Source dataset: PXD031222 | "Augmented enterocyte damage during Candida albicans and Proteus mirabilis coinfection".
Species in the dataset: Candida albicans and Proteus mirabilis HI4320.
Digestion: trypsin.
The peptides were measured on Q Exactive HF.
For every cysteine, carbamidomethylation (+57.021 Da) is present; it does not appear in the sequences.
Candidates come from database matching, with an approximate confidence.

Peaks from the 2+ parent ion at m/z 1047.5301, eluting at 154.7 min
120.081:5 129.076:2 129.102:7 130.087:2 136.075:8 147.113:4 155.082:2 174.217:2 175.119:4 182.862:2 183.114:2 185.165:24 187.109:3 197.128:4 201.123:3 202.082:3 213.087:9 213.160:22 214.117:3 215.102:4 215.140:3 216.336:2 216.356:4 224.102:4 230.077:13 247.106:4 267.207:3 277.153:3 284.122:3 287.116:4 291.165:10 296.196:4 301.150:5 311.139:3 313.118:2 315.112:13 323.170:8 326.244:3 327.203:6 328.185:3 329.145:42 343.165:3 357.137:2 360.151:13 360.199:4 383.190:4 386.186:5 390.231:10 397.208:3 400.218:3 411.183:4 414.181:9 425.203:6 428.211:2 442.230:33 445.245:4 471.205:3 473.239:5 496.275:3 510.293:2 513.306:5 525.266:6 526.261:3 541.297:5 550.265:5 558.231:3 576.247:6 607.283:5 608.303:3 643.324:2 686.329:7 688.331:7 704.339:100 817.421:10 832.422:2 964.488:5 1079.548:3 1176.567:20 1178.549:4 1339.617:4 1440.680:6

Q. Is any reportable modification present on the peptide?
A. None.

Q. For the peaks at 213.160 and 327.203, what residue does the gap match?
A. Taking the difference yields 114.043, in agreement with asparagine (N), residue mass 114.043.

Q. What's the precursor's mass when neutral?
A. The calculation (m/z − 1.00728) × 2 returns 2093.046 Da.

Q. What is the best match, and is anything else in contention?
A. LVNDVLTYPDFLPGCVGSK
Conf.: 99%

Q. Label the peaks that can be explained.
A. 704.339 [y7] | 329.145 [internal VND] | 442.230 [b4] | 185.165 [a2] | 213.160 [b2] | 1176.567 [y11] | 315.112 [internal PGC] | 230.077 [internal ND] | 390.231 [y4] | 291.165 [y3] | 817.421 [y8] | 414.181 [internal PGCV] | 213.087 [internal PD] | 136.075 [imm(Y)] | 129.102 [y1-H2O] | 686.329 [y7-H2O] | 425.203 [b4-NH3] | 1440.680 [y13] | 327.203 [b3] | 473.239 [internal PDFL] | 120.081 [imm(F)] | 513.306 [a5] | 541.297 [b5] | 550.265 [y5] | 964.488 [y9] | 607.283 [y6] | 1339.617 [y12] | 197.128 [internal LT-H2O] | 215.102 [internal DV] | 147.113 [y1] | 202.082 [internal ND-CO] | 214.117 [internal VN] | 215.140 [internal LT] | 328.185 [internal DVL] | 558.231 [internal PGCVGS] | 187.109 [internal DV-CO] | 155.082 [internal PG] | 428.211 [internal VNDV] | 130.087 [y1-NH3]

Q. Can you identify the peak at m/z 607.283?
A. What appears at m/z 607.283 is y6, namely the last 6 residues (GCVGSK), charge 1+.

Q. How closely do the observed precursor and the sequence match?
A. Taking 1047.5324 as the calculated m/z, the error equals -2.2 ppm.

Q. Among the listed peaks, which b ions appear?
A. b2, b3, b4 and b5.